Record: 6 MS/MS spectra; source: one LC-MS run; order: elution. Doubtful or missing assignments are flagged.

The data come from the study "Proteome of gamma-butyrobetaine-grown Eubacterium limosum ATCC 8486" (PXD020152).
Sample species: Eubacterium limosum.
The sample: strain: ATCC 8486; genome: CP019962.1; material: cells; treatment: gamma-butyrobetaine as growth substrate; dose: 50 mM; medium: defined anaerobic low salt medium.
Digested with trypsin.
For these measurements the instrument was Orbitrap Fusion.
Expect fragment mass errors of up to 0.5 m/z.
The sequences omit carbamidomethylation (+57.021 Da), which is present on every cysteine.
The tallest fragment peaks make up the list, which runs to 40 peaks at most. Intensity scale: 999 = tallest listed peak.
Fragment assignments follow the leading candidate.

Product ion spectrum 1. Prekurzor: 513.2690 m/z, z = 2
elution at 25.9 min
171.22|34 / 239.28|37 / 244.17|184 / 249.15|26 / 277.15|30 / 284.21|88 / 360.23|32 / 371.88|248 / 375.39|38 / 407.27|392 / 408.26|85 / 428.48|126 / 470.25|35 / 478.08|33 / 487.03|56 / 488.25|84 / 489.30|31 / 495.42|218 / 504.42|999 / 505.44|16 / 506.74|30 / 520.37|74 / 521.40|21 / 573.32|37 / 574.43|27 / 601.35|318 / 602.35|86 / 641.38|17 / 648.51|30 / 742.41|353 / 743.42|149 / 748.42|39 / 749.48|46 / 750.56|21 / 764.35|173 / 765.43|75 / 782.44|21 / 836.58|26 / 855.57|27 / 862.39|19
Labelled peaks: 504.42 -> precursor-H2O++ | 407.27 -> y3 | 601.35 -> b5-H2O | 244.17 -> y2 | 764.35 -> b6-H2O | 408.26 -> y3 M+1 | 488.25 -> b4-H2O | 520.37 -> y4 | 749.48 -> y6 | 375.39 -> y6++ | 360.23 -> b3-H2O | 277.15 -> b2 | 648.51 -> y5 | 249.15 -> a2 | 750.56 -> y6 M+1 | 782.44 -> b6 | 521.40 -> y4 M+1 | 862.39 -> b7-NH3
Peptide call: EFTQIYPK
Reliability: probable, 90%

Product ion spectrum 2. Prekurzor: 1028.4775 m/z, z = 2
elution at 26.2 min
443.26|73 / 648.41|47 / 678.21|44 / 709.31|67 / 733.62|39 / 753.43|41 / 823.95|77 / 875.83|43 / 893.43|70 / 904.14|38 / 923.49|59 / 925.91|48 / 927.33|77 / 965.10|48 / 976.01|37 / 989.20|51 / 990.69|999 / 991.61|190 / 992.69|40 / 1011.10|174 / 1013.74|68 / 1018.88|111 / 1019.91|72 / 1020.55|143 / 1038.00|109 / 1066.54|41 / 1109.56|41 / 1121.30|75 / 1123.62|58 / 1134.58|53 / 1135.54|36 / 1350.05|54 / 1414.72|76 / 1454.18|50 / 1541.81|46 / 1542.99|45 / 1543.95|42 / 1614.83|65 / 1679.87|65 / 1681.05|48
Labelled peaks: no assignments
Peptide call: unidentified

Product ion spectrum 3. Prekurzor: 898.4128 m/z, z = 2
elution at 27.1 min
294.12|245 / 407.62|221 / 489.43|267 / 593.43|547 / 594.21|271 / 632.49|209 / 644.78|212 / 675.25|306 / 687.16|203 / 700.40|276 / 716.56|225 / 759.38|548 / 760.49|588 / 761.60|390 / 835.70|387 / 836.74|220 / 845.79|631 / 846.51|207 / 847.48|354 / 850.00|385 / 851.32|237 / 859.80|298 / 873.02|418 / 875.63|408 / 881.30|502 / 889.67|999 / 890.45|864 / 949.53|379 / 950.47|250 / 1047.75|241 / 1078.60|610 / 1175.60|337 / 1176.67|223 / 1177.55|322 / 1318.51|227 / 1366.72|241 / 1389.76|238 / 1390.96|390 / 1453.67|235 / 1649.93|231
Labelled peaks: no assignments
Peptide call: unidentified

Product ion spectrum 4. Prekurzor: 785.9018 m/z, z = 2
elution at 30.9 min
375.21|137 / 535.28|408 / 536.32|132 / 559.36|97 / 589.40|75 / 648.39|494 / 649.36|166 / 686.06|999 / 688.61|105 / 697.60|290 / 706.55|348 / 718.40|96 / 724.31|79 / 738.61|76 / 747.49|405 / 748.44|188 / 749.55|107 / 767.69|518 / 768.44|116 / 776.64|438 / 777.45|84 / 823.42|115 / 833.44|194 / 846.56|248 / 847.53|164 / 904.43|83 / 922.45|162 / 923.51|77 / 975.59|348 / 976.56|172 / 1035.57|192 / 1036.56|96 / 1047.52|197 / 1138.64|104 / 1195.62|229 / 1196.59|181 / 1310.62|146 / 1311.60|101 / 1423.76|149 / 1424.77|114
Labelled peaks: 776.64 -> precursor-H2O++ | 747.49 -> y6 | 1047.52 -> y9 | 748.44 -> y6 M+1
Peptide call: DYGMGAKTM(+15.99)NLLLK
Reliability: likely, 75%
Other contenders: another sequence or form - unlikely, 25%

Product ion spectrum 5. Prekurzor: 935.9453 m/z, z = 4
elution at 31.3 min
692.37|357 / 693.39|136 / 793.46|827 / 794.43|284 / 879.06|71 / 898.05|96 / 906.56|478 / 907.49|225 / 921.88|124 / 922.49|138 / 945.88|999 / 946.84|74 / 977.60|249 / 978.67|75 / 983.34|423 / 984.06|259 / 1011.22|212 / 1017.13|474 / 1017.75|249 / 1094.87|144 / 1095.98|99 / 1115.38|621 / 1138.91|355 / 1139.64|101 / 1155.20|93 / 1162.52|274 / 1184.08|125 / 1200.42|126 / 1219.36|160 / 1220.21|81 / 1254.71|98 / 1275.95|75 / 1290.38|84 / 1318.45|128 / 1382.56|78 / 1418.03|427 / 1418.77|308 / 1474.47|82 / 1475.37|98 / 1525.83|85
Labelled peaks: no assignments
Peptide call: unassigned

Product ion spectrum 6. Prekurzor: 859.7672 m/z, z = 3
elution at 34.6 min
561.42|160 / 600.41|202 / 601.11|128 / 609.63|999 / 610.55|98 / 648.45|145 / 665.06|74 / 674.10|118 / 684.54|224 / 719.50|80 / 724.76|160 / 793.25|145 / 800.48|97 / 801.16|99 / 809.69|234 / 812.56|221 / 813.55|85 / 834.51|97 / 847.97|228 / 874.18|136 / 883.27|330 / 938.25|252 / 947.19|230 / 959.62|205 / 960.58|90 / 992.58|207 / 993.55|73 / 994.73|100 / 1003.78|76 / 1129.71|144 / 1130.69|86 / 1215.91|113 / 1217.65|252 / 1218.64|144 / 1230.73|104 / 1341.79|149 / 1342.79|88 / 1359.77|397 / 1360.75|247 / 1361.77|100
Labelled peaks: no assignments
Peptide call: unidentified